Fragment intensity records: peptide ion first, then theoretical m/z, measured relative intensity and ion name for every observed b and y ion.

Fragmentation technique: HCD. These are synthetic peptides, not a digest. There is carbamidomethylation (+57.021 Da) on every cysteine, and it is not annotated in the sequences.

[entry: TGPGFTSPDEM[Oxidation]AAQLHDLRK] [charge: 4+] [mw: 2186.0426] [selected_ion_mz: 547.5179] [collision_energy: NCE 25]
m/z,Rel. Int.,Annotation
513.924,100,y13(3+)
770.383,37,y13(2+)
526.304,33,y9(2+)
599.822,22,y10(2+)
542.935,22,y14(3+)
664.343,19,y11(2+)
721.856,15,y12(2+)
490.785,14,y8(2+)
676.998,11,y18(3+)
648.299,9,b7
460.219,9,b5
561.267,6,b6
147.113,6,y1
813.899,6,y14(2+)
443.231,6,y11(3+)
159.076,5,b2
860.378,5,b9
313.151,3,b4
416.298,3,y3
989.421,2,b10
455.267,2,y7(2+)
668.384,2,y5
400.217,2,y10(3+)
//

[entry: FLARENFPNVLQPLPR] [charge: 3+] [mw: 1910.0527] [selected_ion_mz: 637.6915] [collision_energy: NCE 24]
m/z,Rel. Int.,Annotation
482.309,100,y4
610.367,49,y5
594.812,47,b10(2+)
723.451,42,y6
878.452,34,b7
545.277,28,b9(2+)
517.311,22,y9(2+)
1188.616,12,b10
1089.548,12,b9
825.957,9,y14(2+)
651.354,9,b11(2+)
241.658,8,y4(2+)
272.172,8,y2
731.383,7,b6
1033.615,7,y9
715.383,6,b12(2+)
822.520,6,y7
936.562,6,y8
1301.700,6,b11
488.256,5,b8(2+)
261.160,4,b2
439.730,4,b7(2+)
362.229,2,y6(2+)
1429.759,2,b12
590.846,2,y10(2+)
305.687,2,y5(2+)
385.256,1,y3
411.763,1,y7(2+)
175.119,1,y1
882.499,1,y15(2+)
617.341,1,b5
366.195,1,b6(2+)
790.439,1,y13(2+)
332.197,1,b3
//

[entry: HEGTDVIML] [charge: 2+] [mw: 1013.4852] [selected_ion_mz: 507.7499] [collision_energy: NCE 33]
m/z,Rel. Int.,Annotation
639.273,100,b6
752.357,57,b7
132.102,39,y1
540.205,35,b5
263.142,33,y2
267.109,14,b2
883.398,6,b8
425.178,3,b4
//

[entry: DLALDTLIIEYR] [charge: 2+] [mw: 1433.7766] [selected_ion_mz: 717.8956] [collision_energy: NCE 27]
m/z,Rel. Int.,Annotation
1022.552,100,y8
300.155,95,b3
229.118,73,b2
693.393,57,y5
1135.636,56,y9
580.309,41,y4
907.525,40,y7
1206.673,34,y10
806.477,27,y6
467.225,22,y3
338.182,19,y2
413.239,13,b4
629.314,12,b6
742.398,11,b7
855.482,7,b8
528.266,6,b5
175.119,5,y1
603.840,1,y10(2+)
968.566,1,b9
1097.609,1,b10
568.322,1,y9(2+)
454.266,1,y7(2+)
//

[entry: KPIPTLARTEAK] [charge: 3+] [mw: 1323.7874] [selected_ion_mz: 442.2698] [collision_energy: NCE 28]
m/z,Rel. Int.,Annotation
493.785,100,y9(2+)
598.854,54,y11(2+)
986.563,29,y9
218.150,17,y2
554.330,17,b10(2+)
550.327,14,y10(2+)
589.848,9,b11(2+)
339.239,6,b3
147.113,5,y1
675.378,3,y6
788.462,3,y7
226.155,3,b2
889.510,2,y8
537.340,1,b5
445.259,1,y8(2+)
604.341,1,y5
439.285,1,b8(2+)
448.240,1,y4
347.193,1,y3
650.424,1,b6
394.735,1,y7(2+)
489.808,1,b9(2+)
1099.647,1,y10
//

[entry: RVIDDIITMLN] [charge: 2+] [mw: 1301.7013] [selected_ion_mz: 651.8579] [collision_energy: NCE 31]
m/z,Rel. Int.,Annotation
1057.571,100,b9
926.531,62,b8
825.483,54,b7
246.145,52,y2
133.061,51,y1
463.769,39,b8(2+)
712.399,38,b6
1170.655,21,b10
599.315,16,b5
413.245,12,b7(2+)
//

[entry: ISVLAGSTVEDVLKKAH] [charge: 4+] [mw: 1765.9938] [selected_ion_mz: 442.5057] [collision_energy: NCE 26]
m/z,Rel. Int.,Annotation
519.801,100,y9(2+)
470.267,77,y8(2+)
570.325,63,y10(2+)
201.123,39,b2
300.192,38,b3
156.077,27,y1
642.351,27,y12(2+)
413.276,22,b4
677.870,18,y13(2+)
613.841,18,y11(2+)
380.552,16,y10(3+)
405.745,14,y7(2+)
348.232,11,y6(2+)
734.412,10,y14(2+)
346.870,10,y9(3+)
483.304,9,y4
227.114,8,y2
355.209,7,y3
596.388,7,y5
409.563,6,y11(3+)
939.526,6,y8
810.483,5,y7
242.156,5,y4(2+)
541.334,5,b6
695.456,3,y6
489.944,3,y14(3+)
452.249,2,y13(3+)
298.698,2,y5(2+)
1038.594,1,y9
628.366,1,b7
428.570,1,y12(3+)
//

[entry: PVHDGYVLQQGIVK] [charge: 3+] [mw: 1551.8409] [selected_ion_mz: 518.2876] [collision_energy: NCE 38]
m/z,Rel. Int.,Annotation
669.299,100,b6
147.113,63,y1
768.367,52,b7
672.404,38,y6
506.236,33,b5
246.181,29,y2
416.287,29,y4
785.488,29,y7
544.345,20,y5
197.128,18,b2
449.214,17,b4
334.187,11,b3
253.622,10,b5(2+)
884.556,9,y8
//

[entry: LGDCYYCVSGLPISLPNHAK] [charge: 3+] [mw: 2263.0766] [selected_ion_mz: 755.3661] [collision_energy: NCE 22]
m/z,Rel. Int.,Annotation
488.782,100,y9(2+)
976.557,54,y9
566.305,24,y5
766.421,20,y7
1175.450,19,b10
1288.534,14,b11
746.901,9,y14(2+)
828.432,9,y15(2+)
617.351,6,y12(2+)
679.389,5,y6
879.505,5,y8
609.234,5,b5
772.297,5,b6
286.140,4,b3
932.328,4,b7
1031.396,3,b8
446.170,3,b4
909.964,3,y16(2+)
545.324,3,y10(2+)
573.835,3,y11(2+)
171.113,3,b2
383.714,2,y7(2+)
666.885,2,y13(2+)
218.150,2,y2
147.113,2,y1
1118.428,2,b9
1233.695,2,y12
1146.663,2,y11
283.656,2,y5(2+)
1076.004,1,y19(2+)
355.209,1,y3
989.979,1,y17(2+)
469.252,1,y4
//